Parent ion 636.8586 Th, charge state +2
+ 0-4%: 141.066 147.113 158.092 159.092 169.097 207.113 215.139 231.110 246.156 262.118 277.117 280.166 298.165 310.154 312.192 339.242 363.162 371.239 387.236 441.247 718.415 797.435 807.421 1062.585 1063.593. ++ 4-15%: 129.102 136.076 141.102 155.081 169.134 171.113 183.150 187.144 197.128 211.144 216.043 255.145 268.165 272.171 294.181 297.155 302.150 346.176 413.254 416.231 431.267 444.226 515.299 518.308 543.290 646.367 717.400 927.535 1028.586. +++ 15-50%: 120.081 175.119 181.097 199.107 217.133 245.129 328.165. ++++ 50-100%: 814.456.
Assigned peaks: 814.46 y7, 120.08 imm. F, 328.17 b3-H2O, 181.10 int PT-H2O, 245.13 b2, 217.13 a2, 175.12 y1, 199.11 int PT, 346.18 b3, 444.23 int PAQF, 297.16 int PAQ, 1028.59 y9, 272.17 y2, 294.18 int PTI-H2O, 183.15 int IP-CO, 927.54 y8, 717.40 y6, 646.37 y5, 543.29 int PAQFV, 187.14 int TI-CO, 255.15 y2-NH3, 518.31 y4, 171.11 int PT-CO, 169.13 int VP-CO, 141.10 int PA-CO, 197.13 int VP, 211.14 int IP, 169.10 int PA, 215.14 int TI, 158.09 y1-NH3, 441.25 b4-H2O, 312.19 int PTI, 797.44 y7-NH3, 371.24 y3
Plausible peptides: {"FPTIPAQFVPR": "confident, 99%"}
Modifications: none; Calculated monoisotopic mass: 1271.7026 Da; Explained intensity: 81%

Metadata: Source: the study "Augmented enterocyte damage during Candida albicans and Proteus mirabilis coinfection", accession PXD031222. Organisms in this study: Candida albicans and Proteus mirabilis HI4320. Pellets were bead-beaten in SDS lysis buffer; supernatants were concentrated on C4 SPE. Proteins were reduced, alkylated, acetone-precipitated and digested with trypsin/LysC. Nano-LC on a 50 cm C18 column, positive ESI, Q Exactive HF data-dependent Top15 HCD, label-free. Sample conditions: strain: HI4320; medium: KBM cell culture medium; treatment: none (unconditioned medium); time: 5 h. Proteins were proteolysed with trypsin. Measured on Q Exactive HF.